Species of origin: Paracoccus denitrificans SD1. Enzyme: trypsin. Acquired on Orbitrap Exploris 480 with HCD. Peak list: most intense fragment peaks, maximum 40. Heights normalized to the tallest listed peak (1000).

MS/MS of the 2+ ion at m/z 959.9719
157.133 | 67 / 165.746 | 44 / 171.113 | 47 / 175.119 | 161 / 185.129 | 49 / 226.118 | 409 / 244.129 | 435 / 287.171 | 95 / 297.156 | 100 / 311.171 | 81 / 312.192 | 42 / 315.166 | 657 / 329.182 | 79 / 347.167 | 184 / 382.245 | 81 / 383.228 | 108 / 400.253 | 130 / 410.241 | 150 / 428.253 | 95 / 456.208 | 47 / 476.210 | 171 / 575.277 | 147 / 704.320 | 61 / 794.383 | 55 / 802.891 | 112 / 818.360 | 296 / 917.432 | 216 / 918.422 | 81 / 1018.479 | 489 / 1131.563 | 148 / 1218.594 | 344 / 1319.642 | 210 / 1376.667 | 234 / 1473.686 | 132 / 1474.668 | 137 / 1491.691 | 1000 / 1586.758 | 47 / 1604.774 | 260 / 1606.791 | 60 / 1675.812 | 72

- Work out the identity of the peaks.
  175.119 y1 +R; 347.167 y3 +GD; 476.210 y4 +E; 575.277 y5 +V; 704.320 y6 +E; 818.360 y7 +N; 917.432 y8 +V; 1018.479 y9 +T; 1131.563 y10 +L; 1218.594 y11 +S; 1319.642 y12 +T; 1376.667 y13 +G; 1491.691 y14 +N[Deamidated]; 1604.774 y15 +L; 802.891 y15²⁺; 1675.812 y16 +A; 244.129 b3 +GSV; 315.166 b4 +A; 428.253 b5 +L; 1473.686 y14-H2O; 1474.668 y14-NH3; 1586.758 y15-H2O; 794.383 y15-NH3²⁺; 226.118 b3-H2O; 297.156 b4-H2O; 410.241 b5-H2O; 287.171 a4; 400.253 a5; 157.133 internal AL-CO; 171.113 internal VA; 185.129 internal AL

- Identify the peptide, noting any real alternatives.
  GSVALN[Deamidated]GTSLTVNEVEGDR - 0.99

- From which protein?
  Riboflavin synthase (Pden_1557, A1B2B3), residues 137 to 155.

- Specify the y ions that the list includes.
  y1, y3, y4, y5, y6, y7, y8, y9, y10, y11, y12, y13, y14, y15 and y16.

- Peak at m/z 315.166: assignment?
  That peak, m/z 315.166, is b4: the first 4 residues (GSVA), charge 1+.